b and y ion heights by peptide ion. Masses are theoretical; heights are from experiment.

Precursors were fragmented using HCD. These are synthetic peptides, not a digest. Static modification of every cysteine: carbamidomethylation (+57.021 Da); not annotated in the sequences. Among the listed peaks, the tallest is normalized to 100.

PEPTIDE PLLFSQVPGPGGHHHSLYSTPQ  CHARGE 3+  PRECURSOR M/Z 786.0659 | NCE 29
211.144,56 b2+
324.228,32 b3+
345.177,84 y3+
432.209,17 y4+
471.297,10 b4+
558.329,7 b5+
686.387,14 b6+
781.405,5 b15++
785.456,29 b7+
786.371,100 y15++
824.921,5 b16++
835.905,11 y16++
881.463,9 b17++
943.451,20 y18++
962.995,14 b18++
1006.510,31 b19++
1016.985,16 y19++
1073.527,19 y20++
1571.735,8 y15+

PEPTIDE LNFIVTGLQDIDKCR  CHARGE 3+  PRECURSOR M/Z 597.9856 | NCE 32
175.119,5 y1+
228.134,83 b2+
335.150,6 y2+
346.181,1 y5++
375.203,42 b3+
463.245,23 y3+
467.724,7 y7++
488.287,3 b4+
524.266,9 y8++
552.777,36 y9++
578.271,14 y4+
603.301,87 y10++
652.835,100 y11++
691.356,14 y5+
709.377,33 y12++
782.911,29 y13++
806.383,22 y6+
839.933,9 y14++
934.441,20 y7+
1047.525,5 y8+
1104.547,18 y9+
1205.594,20 y10+
1304.663,9 y11+

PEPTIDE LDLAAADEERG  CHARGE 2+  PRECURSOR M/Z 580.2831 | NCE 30
229.118,38 b2+
232.140,3 y2+
342.202,34 b3+
361.183,8 y3+
409.686,2 y8++
413.239,11 b4+
466.228,5 y9++
484.277,5 b5+
490.226,12 y4+
555.314,1 b6+
605.253,27 y5+
676.290,60 y6+
747.327,100 y7+
818.364,71 y8+
931.448,25 y9+
1046.475,14 y10+